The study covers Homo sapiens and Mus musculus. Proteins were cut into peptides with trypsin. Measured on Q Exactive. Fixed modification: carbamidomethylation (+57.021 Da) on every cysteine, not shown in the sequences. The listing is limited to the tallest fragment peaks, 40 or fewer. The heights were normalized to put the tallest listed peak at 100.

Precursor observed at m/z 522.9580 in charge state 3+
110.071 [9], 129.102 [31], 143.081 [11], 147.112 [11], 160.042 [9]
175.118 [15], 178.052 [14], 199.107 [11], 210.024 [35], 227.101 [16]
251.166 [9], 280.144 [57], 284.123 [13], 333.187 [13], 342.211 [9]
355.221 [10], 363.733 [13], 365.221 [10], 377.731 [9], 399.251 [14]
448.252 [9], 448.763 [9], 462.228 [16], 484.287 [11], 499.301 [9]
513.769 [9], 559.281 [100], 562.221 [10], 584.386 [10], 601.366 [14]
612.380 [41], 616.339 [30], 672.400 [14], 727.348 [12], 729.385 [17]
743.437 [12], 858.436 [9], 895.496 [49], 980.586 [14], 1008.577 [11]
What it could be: {"ISRAALPEGLPEASR": "almost certain, 99%"}
Molecular formula: C67H115N21O22
Calculated monoisotopic mass: 1565.8526 Da
Share of listed intensity explained: 58%
Bond coverage: 9 of 14
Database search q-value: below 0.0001
Species: Homo sapiens
Precursor neutral mass: 1565.852 Da
Fragment annotation:
175.118  y1
333.187  y3
462.228  y4
559.281  y5
280.144  y5++
729.385  y7
499.301  b5
612.380  b6
355.221  b7++
895.496  b9
448.252  b9++
1008.577  b10
584.386  a6
980.586  a10
143.081  internal AA
199.107  internal PE-CO
227.101  internal PE
284.123  internal PEG
Probably co-isolated: LRVDKAAAAAAALQAK [z=3] - y1 147.112, b4 484.287, y6 601.366, y7 672.400, y8 743.437